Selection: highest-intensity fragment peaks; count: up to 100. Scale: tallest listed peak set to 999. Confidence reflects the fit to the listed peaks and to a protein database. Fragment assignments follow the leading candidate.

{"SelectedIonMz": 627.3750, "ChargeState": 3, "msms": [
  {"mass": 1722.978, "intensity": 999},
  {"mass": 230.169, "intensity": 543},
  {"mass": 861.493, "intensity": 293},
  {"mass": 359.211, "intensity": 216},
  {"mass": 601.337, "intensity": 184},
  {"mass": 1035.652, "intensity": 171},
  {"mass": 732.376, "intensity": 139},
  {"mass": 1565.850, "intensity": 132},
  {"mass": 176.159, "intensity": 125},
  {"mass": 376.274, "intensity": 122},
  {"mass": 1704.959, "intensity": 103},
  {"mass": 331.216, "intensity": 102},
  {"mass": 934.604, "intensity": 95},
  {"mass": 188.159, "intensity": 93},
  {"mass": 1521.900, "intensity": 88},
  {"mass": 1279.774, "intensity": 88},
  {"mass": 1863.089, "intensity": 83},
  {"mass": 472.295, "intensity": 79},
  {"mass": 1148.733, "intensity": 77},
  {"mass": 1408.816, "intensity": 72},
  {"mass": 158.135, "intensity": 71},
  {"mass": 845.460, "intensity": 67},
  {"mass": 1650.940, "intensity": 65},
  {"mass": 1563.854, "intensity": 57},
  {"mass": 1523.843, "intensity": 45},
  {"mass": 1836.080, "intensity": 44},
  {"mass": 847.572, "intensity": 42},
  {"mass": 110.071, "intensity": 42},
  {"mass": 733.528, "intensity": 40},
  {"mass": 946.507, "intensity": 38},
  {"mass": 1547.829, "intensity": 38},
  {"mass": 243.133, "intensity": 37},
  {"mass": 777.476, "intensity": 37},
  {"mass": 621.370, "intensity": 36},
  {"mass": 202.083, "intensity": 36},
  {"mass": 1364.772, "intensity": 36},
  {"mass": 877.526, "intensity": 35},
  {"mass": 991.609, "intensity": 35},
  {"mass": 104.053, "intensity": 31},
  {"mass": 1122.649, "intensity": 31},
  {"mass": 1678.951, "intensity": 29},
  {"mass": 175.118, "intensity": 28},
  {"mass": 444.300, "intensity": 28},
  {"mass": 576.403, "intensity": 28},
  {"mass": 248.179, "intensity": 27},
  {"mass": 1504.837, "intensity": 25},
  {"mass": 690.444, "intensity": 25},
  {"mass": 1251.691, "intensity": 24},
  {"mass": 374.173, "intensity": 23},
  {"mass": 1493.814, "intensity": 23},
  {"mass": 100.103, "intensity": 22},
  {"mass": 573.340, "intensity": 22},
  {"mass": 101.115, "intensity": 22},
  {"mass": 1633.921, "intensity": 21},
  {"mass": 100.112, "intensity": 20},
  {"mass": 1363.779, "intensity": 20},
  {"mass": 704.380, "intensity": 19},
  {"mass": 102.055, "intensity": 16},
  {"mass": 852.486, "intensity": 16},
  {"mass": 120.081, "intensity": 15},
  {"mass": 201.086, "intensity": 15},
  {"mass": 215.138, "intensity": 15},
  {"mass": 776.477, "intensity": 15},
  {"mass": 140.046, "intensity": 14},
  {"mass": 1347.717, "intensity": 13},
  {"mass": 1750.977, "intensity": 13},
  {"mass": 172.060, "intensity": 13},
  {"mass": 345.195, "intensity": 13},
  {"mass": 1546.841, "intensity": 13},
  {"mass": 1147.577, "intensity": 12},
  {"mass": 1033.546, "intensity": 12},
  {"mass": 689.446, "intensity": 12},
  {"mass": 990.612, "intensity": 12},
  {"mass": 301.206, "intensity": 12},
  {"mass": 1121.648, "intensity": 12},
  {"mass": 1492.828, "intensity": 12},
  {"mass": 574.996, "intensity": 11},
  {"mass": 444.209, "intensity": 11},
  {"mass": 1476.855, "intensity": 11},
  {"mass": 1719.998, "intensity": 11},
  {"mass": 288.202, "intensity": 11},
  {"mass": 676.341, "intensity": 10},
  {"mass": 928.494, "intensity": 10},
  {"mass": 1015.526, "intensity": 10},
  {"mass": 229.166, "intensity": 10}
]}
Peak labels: 102.055 [immonium E], 104.053 [immonium M], 230.169 [intact tag], 331.216 [a1+], 359.211 [b1+], 374.173 [internal LEM], 376.274 [y1+], 444.300 [a2+], 472.295 [b2+], 573.340 [a3+], 601.337 [b3+], 621.370 [p-H2O+++], 704.380 [a4+], 732.376 [b4+], 733.528 [y2+], 845.460 [b5+], 847.572 [y3+], 928.494 [b6-H2O+], 934.604 [y4+], 946.507 [b6+], 1015.526 [b7-H2O+], 1033.546 [b7+], 1035.652 [y5+], 1147.577 [b8+], 1148.733 [y6+], 1279.774 [y7+], 1408.816 [y8+], 1504.837 [b9+], 1521.900 [y9+]
Plausible peptides:
* (+229.16)-ELEMITSNK(+229.16)K(+229.16)	99%
PTMs: a TMT 6/10/11-plex tag on the N-terminus, a TMT 6/10/11-plex tag on K9 and a TMT 6/10/11-plex tag on K10
Molecular formula: C74[13C]12H149N16[15N]3O24S
Explained intensity: 44%
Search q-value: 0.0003
Protein match: VWFA domain-containing protein (NEMVEDRAFT_v1g207953, A7S7E3)
Protein positions: 7713-7722
Neutral mass: 1879.103 Da

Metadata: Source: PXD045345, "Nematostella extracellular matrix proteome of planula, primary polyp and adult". The sample originates from Nematostella vectensis. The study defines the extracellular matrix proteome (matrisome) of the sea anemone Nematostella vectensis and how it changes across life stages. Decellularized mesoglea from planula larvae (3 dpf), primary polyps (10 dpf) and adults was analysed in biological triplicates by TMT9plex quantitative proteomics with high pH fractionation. Conditions of this sample: material: decellularized mesoglea (extracellular matrix). Digested with trypsin. Acquisition was done on Q Exactive.